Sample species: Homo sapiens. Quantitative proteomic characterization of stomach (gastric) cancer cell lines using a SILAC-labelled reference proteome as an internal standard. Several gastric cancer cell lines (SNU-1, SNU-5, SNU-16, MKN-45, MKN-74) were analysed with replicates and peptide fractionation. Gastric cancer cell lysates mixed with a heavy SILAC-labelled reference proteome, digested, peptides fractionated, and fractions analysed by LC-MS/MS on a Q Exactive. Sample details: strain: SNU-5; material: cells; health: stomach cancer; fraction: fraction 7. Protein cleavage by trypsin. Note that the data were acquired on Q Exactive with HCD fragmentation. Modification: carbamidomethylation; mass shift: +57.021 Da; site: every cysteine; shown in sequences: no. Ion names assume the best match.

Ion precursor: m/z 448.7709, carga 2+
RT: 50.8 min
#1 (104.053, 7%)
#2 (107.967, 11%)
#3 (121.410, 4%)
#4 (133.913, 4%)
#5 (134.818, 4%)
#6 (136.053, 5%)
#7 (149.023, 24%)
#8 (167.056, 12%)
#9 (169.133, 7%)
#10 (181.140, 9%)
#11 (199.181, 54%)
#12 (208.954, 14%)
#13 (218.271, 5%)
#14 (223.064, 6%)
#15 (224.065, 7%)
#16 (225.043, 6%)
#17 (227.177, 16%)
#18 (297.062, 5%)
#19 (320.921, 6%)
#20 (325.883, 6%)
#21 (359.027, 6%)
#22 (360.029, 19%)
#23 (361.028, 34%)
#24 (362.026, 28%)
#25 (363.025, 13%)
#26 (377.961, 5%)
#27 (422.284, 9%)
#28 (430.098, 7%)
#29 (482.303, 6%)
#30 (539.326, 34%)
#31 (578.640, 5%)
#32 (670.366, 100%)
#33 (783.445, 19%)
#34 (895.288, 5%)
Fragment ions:
181.14 → y1 +R[Label:13C(6)]
482.30 → y4 +STL
539.33 → y5 +G
670.37 → y6 +M
783.45 → y7 +L
227.18 → b2 +IL
199.18 → a2
104.05 → Imm-M
Putative peptide: ILMGSTLR[Label:13C(6)]
Match confidence: confident, 99%
Modified residues: a heavy SILAC label on R8 | Precursor mass error: +1.8 ppm | Share of listed intensity explained: 49% | Bond coverage: 5 of 7 | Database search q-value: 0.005 | Precursor neutral mass: 895.527 Da